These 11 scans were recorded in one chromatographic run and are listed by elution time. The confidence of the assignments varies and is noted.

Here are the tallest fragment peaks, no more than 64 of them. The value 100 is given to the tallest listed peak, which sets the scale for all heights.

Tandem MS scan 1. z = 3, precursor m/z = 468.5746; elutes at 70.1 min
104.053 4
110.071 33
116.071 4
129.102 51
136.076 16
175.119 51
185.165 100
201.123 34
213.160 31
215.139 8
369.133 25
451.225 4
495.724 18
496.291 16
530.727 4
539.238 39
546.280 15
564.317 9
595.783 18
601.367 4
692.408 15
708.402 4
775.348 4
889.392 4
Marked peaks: 175.119 y1+ +R | 546.280 y4+ +HAY | 775.348 y6+ +ND | 889.392 y7+ +N | 495.724 y8++ +T | 539.238 y9++ +S | 595.783 y10++ +L | 213.160 b2+ +LV | 530.727 y9-NH3++ | 185.165 a2+ | 201.123 internal-LS | 110.071 H immonium | 136.076 Y immonium
First choice: LVLSTNNDHAYR selected as M+1
Estimated confidence: confident
Other contenders: n/a
Explained intensity: 72%
Protein match: Sarcosine oxidase subunit alpha (soxA, Q88R09)

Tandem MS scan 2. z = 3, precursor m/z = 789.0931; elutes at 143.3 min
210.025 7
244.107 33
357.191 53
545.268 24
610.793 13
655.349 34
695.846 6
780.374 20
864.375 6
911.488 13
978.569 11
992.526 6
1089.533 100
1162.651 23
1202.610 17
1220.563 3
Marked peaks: 655.349 y6+ | 978.569 y9+ +PLL | 1162.651 y11+ +PS | 911.488 b8+ | 1202.610 b10+ +YQ
First choice: IRVIEDANYQPSPLLPATNPR selected as M+1
Estimated confidence: possible
Other contenders: n/a

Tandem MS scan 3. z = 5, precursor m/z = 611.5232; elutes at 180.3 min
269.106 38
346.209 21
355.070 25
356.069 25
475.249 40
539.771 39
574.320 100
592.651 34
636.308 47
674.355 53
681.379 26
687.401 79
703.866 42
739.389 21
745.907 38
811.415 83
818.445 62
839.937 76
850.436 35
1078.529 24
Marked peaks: 346.209 y4+ | 475.249 y5+ +E | 574.320 y6+ +V | 687.401 y7+ +L | 818.445 y8+ +M | 269.106 b2+ +MH | 703.866 b13++ | 739.389 b14++ +A | 811.415 b16++ +SG | 850.436 y19-NH3++
First choice: MHIANKHFIVSGAASGLGAATAQMLVEAGAK selected as M+2
Estimated confidence: probable
Other contenders: n/a
Explained intensity: 57%
Protein match: 3-hydroxyacyl-CoA dehydrogenase type-2 (fadBA, Q88KS5)

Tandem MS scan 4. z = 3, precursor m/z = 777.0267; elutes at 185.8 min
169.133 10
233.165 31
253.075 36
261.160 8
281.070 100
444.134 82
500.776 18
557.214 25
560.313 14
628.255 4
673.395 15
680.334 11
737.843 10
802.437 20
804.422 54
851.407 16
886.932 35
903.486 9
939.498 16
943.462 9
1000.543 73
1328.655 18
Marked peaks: 560.313 y5+ | 673.395 y6+ +L | 802.437 y7+ +E | 939.498 y8+ +H | 680.334 y12++ | 737.843 y13++ +D | 851.407 y15++ +NI | 886.932 y16++ +A | 943.462 y17++ +L | 281.070 b2+ +C(+39.99)H | 444.134 b3+ +Y | 557.214 b4+ +L | 628.255 b5+ +A | 253.075 a2+
First choice: C(+39.99)HYLANIDGSEFHELSANLR
Estimated confidence: likely
Other contenders: n/a

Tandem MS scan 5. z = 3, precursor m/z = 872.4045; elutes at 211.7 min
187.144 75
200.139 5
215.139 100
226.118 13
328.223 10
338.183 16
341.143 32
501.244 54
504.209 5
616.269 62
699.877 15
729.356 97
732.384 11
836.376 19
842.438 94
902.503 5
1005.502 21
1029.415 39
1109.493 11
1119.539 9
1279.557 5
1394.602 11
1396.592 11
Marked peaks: 836.376 y7+ | 1109.493 y9+ +C(+57.02)I | 1396.592 y12+ +TDA | 1119.539 b10+ | 200.139 a2+
First choice: NLDELQYGVSVTDAC(+57.02)IDWSATEK selected as M+1
Estimated confidence: unlikely
Other contenders: NLDDLQYGVSITDAC(+57.02)IDWSATEK selected as M+1 - unlikely; DLNELQYGVSVTDAC(+57.02)IDWSATEK selected as M+1 - unlikely
The fragments do not clearly separate these candidates.

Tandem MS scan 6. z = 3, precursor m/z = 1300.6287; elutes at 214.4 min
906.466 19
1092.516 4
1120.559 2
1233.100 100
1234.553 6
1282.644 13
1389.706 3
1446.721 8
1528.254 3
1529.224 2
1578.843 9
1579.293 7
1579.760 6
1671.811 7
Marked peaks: 906.466 y8+ | 1120.559 y10+ +VN(+0.98) | 1092.516 y19++ | 1233.100 y22++ +PAI | 1282.644 y23++ +V | 1389.706 y25++ +TL | 1446.721 y26++ +N | 1528.254 y27++ +Y | 1671.811 y30++ +GET
First choice: SIGDGQGETYNTLVPAIENDRIYASDVN(+0.98)GEVFALDR
Estimated confidence: probable
Other contenders: n/a
Explained intensity: 85%
Protein match: Outer membrane protein assembly factor BamB (bamB, Q88PJ4)

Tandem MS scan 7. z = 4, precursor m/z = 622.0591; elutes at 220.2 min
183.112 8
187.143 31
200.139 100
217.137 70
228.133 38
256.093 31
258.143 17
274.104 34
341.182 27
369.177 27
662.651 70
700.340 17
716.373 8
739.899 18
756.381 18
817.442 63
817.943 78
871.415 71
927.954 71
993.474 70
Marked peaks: 871.415 y7+ | 756.381 y12++ | 927.954 y15++ +IDD | 993.474 y16++ +M | 662.651 y16+++ | 700.340 y17+++ +I | 274.104 b3+ +N(+0.98)GT | 258.143 y2-H2O+ | 256.093 b3-H2O+ | 369.177 b4-H2O+
First choice: N(+0.98)GTLIMIDDERILEHLSEEEK
Estimated confidence: probable
Other contenders: n/a
Explained intensity: 49%
Protein match: Sulfate adenylyltransferase subunit 2 (cysD, Q88NA9)

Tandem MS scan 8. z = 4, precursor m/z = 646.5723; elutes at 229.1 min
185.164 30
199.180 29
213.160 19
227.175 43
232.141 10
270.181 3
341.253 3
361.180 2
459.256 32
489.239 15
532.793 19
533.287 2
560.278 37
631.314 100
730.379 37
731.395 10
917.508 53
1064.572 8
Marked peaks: 232.141 y2+ +GR | 361.180 y3+ +E | 489.239 y4+ +Q | 560.278 y5+ +A | 631.314 y6+ +A | 730.379 y7+ +V | 213.160 b2+ +IV | 270.181 b3+ +G | 185.164 a2+
First choice: IVGVDAGVSVAHVMEDC(+57.02)LVAAQEGR selected as M+1
Estimated confidence: probable
Other contenders: n/a
Explained intensity: 56%
Protein match: Chemotaxis protein CheA (PP_1492, Q88MS6)

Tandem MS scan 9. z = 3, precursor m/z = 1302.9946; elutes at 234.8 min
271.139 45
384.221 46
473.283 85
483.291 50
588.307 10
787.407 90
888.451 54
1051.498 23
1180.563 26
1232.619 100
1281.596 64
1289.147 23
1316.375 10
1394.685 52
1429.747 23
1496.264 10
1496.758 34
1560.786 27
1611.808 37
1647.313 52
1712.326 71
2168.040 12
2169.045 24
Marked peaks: 473.283 y4+ | 588.307 y5+ +D | 787.407 y8+ +GAA | 888.451 y9+ +T | 1051.498 y10+ +Y | 1180.563 y11+ +E | 1281.596 y12+ +T | 1394.685 y13+ +L | 2168.040 y20+ | 1232.619 y23++ +PAK | 1289.147 y24++ +L | 1496.264 y28++ | 1560.786 y29++ +E | 1712.326 y32++ +MAT | 271.139 b3+ +AAQ | 384.221 b4+ +L | 483.291 b5+ +V | 1496.758 y28++ 13C | 2169.045 y20+ 13C
First choice: AAQLVMATETDVVLPAKPQAMQAFLTEYTGAADGQIR selected as M+1
Estimated confidence: probable
Other contenders: n/a
Explained intensity: 87%
Protein match: Flavin prenyltransferase UbiX (ubiX, Q88QE6)

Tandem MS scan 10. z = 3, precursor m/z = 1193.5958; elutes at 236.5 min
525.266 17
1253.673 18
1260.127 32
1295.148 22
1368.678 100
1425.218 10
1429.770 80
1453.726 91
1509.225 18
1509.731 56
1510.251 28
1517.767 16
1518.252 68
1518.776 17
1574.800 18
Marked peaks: 1253.673 y11+ | 1295.148 y24++ | 1368.678 y25++ +F | 1425.218 y26++ +I | 1453.726 y27++ +G | 1518.252 y28++ +Q(+0.98) | 1574.800 y29++ +L | 1509.225 y28-H2O++ | 1509.731 y28-NH3++ | 525.266 b5-H2O+
First choice: AQETLQ(+0.98)GIFADDSQVAYAEGTKPAQLVQALEER selected as M+1
Estimated confidence: possible
Other contenders: AQETLQGIFADDSQVAYAEGTKPAQLVQALEER selected as M+2 - unlikely
The 1 Da shift has two readings: isotope or deamidation.

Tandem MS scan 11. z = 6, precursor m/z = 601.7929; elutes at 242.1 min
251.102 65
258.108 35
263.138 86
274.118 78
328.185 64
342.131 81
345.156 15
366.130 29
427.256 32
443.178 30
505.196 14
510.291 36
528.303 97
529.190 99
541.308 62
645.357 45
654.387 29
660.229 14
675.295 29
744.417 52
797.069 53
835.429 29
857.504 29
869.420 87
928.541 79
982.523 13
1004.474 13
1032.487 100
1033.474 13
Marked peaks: 541.308 y5+ | 654.387 y6+ +I | 427.256 y8++ +QA | 982.523 y9+ +E | 328.185 y9+++ | 797.069 y21+++ | 251.102 b2+ +YS | 529.190 b4+ +YD | 660.229 b5+ +M | 675.295 b18+++ | 258.108 internal-GEA | 366.130 internal-SYD
First choice: YSYDMLGEAALTEHDAQKYLASYEQAIHSIGK selected as M+3
Estimated confidence: probable
Other contenders: n/a
Explained intensity: 37%
Protein match: Bifunctional protein PutA (putA, Q88D80)

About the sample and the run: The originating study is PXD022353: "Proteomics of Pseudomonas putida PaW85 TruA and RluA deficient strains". Organism(s): Pseudomonas putida KT2440. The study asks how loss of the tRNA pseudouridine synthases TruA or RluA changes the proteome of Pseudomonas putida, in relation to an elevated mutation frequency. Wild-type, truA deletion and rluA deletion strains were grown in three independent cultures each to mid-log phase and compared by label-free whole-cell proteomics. Experimental condition: strain: PaW85 (KT2440 isogenic); material: whole cells; genotype: wild type; medium: M9 glucose + casamino acids; time: mid-log phase. The enzyme used for digestion was trypsin. What were the spectra measured on? LTQ Orbitrap XL.